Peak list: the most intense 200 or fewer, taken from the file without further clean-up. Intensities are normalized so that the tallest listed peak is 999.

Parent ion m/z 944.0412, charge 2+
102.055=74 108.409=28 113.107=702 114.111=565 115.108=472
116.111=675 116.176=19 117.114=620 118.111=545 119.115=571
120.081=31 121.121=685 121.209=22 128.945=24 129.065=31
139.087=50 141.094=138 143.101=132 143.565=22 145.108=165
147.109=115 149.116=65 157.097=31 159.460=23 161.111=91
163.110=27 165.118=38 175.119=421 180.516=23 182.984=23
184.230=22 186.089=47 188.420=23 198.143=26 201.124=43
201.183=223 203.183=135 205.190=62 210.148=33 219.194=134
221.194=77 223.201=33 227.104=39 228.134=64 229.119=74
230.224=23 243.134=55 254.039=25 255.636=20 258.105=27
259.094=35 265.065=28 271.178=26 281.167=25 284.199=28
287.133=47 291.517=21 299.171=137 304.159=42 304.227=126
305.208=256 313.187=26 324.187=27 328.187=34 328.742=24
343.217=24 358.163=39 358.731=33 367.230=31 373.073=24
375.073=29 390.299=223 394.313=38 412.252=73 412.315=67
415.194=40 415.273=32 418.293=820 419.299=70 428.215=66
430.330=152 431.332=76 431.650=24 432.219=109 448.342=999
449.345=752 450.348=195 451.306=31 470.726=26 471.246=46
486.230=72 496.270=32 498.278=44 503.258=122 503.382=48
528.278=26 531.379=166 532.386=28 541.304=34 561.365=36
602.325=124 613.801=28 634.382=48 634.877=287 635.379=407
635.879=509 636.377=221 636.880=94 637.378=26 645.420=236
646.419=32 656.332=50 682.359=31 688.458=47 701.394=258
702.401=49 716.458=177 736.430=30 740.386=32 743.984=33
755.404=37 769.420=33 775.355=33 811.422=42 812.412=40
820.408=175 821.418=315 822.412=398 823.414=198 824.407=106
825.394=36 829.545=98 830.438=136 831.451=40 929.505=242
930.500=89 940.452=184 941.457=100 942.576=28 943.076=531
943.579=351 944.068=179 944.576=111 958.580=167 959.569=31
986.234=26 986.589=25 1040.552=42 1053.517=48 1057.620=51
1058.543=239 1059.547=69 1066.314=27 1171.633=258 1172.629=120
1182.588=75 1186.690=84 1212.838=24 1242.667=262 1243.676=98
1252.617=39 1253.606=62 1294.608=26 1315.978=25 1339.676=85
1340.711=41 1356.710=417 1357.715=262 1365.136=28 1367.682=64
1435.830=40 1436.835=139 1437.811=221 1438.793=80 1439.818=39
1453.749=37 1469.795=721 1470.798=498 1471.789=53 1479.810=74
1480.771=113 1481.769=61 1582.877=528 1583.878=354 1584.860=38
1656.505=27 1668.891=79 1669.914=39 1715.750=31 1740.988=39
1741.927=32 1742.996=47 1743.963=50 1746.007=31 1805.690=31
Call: [iTRAQ8plex]-ILNALEVEVVAGAER
Probability: 99%
Other contenders: none found
PTMs: an iTRAQ 8-plex tag on the N-terminus
Chemical formula: C76[13C]7H143N22[15N]O26
Calculated monoisotopic mass: 1886.0780 Da
Precursor error: -5.4 ppm
From protein: ATP synthase subunit beta (atpB, B7FS46)
Residues: 47-61
Protein's organism: Phaeodactylum tricornutum
Stretches of unproven order: G12-A13
Peak assignments:
418.293: b1
1469.795: y14
113.107: tag reporter
121.121: tag reporter
116.111: tag reporter
117.114: tag reporter
119.115: tag reporter
114.111: tag reporter
118.111: tag reporter
1470.798: y14 13C
115.108: tag reporter
175.119: y1
1356.710: y13
1242.667: y12
1357.715: y13 13C
1171.633: y11
701.394: y7
929.505: y9
1058.543: y10
645.420: b3
390.299: a1
716.458: b4
958.580: b6
531.379: b2
299.171: int(LNA)
830.438: y8
602.325: y6
503.258: y5
1172.629: y11 13C
432.219: y4
829.545: b5
1243.676: y12 13C
930.500: y9 13C
1339.676: y13-NH3
1186.690: b8
102.055: imm E
412.252: int(LNAL)
486.230: y5-NH3
419.299: b1 13C
1059.547: y10 13C
428.215: int(NALE)
228.134: int(VAG)
1471.789: y14 13C2
702.401: y7 13C
503.382: a2
287.133: y2-NH3
471.246: int(LEVE)
304.159: y2
415.194: y4-NH3
358.163: int(EVE)
328.187: int(VEV)
646.419: b3 13C
532.386: b2 13C

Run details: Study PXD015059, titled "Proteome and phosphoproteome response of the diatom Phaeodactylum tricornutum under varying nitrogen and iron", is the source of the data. The sample was obtained from Phaeodactylum tricornutum. Sample details: material: cells. Proteolytic enzyme: trypsin. The mass spectrometer used for acquisition was LTQ Orbitrap Velos.